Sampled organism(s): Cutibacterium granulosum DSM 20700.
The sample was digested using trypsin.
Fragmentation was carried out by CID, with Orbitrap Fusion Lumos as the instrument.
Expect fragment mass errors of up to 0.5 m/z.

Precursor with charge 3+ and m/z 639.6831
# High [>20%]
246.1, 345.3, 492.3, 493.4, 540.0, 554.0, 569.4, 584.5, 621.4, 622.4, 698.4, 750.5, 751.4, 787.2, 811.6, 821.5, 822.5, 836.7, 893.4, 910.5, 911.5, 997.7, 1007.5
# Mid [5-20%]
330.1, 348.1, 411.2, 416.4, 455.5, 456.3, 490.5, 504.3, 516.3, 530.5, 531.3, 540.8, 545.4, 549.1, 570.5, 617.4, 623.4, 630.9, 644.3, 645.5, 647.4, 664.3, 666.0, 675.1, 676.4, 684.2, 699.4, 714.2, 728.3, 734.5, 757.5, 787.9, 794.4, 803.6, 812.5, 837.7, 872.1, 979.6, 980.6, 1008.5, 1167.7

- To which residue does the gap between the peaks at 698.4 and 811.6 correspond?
  The gap equals 113.2 and corresponds to leucine or isoleucine (L/I), which has a residue mass of 113.1.

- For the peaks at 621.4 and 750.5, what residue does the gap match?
  Peak-to-peak difference 129.1; matches glutamate (E), residue mass 129.0.

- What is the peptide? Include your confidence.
  LENLVELVSVAEEFVAR (confidence 99%)

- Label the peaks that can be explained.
  - y6, 750.5
- b10-H2O++, 540.0
- y7, 821.5
- b15++, 836.7
- y4, 492.3
- y5, 621.4
- b8, 910.5
- y3, 345.3
- y2, 246.1
- b11++, 584.5
- y7 iso1, 822.5
- y6 iso1, 751.4
- b7, 811.6
- b5, 569.4
- b8 iso1, 911.5
- b6, 698.4
- y10++, 554.0
- y4 iso1, 493.4
- b14++, 787.2
- y9, 1007.5
- b9, 997.7
- y9++, 504.3
- b16++, 872.1
- b10++, 549.1
- b6 iso1, 699.4
- b9-H2O, 979.6
- b5 iso1, 570.5
- y9 iso1, 1008.5
- b7 iso1, 812.5
- b11, 1167.7
- b9-H2O iso1, 980.6
- b9-H2O++, 490.5
- y12++, 675.1

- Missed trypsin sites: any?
  No site was missed.

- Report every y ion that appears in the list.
  y2, y3, y4, y5, y6, y7, y9, y10 and y12.

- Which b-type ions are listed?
  b5, b6, b7, b8, b9, b10, b11, b14, b15 and b16.